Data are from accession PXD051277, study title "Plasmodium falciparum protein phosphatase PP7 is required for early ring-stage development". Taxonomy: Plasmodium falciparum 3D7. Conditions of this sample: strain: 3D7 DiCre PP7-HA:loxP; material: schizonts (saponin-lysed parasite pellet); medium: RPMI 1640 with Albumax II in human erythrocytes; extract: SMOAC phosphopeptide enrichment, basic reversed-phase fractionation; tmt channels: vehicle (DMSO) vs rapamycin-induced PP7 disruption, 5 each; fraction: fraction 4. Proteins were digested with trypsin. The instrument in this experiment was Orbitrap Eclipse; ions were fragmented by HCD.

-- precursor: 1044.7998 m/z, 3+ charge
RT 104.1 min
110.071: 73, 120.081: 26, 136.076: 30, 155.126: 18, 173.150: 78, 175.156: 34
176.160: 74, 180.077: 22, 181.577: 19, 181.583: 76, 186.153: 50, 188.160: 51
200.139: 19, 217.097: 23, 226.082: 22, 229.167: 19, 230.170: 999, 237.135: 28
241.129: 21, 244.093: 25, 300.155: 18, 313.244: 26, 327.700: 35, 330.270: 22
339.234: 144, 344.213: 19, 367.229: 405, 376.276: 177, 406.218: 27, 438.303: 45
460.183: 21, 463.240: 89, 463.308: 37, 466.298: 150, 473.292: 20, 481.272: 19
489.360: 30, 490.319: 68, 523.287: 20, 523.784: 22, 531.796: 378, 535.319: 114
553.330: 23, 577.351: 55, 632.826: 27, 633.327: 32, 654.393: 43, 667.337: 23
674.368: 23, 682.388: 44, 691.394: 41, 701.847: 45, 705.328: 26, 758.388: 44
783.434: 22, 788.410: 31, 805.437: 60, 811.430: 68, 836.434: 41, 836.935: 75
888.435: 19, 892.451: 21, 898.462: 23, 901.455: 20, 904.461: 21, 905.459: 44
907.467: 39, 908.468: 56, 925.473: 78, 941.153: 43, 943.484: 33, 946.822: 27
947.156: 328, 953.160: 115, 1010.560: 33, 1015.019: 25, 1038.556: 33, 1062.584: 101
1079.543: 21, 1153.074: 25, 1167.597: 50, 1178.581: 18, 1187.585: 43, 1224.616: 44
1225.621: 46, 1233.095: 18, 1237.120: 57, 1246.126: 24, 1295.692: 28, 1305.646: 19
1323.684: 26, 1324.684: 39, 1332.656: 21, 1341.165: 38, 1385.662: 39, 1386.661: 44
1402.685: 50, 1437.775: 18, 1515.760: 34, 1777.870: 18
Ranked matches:
#1 (tmt)-HVS(ph)FENLEGVIS(ph)S(ph)SDTRNNSNK(tmt) (85%)
#2 (tmt)-HVS(ph)FENLEGVIS(ph)SS(ph)DTRNNSNK(tmt) (10%)
Modified residues: a TMT 6/10/11-plex tag on the N-terminus, phosphorylation on S3, phosphorylation on S12, phosphorylation on S13 and a TMT 6/10/11-plex tag on K22
Chemical formula: C116[13C]8H203N34[15N]2O52P3
Precursor mass error: +0.2 ppm
Explained intensity: 60%
Backbone bonds with an ion: 10 of 21
Species: Plasmodium falciparum
Precursor neutral mass: 3131.378 Da
Residues whose order the peaks leave open: S3-S13, S14-D15
Ion assignments, taking the likeliest candidate: 230.170 [intact tag] | 367.229 [b1] | 531.796 [y7^2] | 376.276 [y1] | 466.298 [b2] | 339.234 [a1] | 535.319 [b3-H3PO4] | 1062.584 [y7] | 463.240 [b6-H3PO4^2] | 925.473 [b6-H3PO4] | 110.071 [H immonium] | 811.430 [b5-H3PO4] | 490.319 [y2] | 805.437 [y5] | 577.351 [y3] | 1167.597 [b8-H3PO4] | 1225.621 [b9-H3PO4 M+1] | 438.303 [a2] | 682.388 [b4-H3PO4] | 1224.616 [b9-H3PO4] | 691.394 [y4] | 1324.684 [b10-H3PO4 M+1] | 1038.556 [b7-H3PO4] | 633.327 [y9^2 M+1] | 788.410 [y5-NH3] | 406.218 [b5-H3PO4^2] | 632.826 [y9^2] | 1323.684 [b10-H3PO4] | 120.081 [F immonium] | 244.093 [int EN] | 667.337 [y10-H3PO4^2] | 674.368 [y4-NH3] | 523.784 [y7-NH3^2 M+1] | 226.082 [int EN-H2O] | 523.287 [y7-NH3^2] | 473.292 [y2-NH3] | 481.272 [y6^2] | 300.155 [int LEG]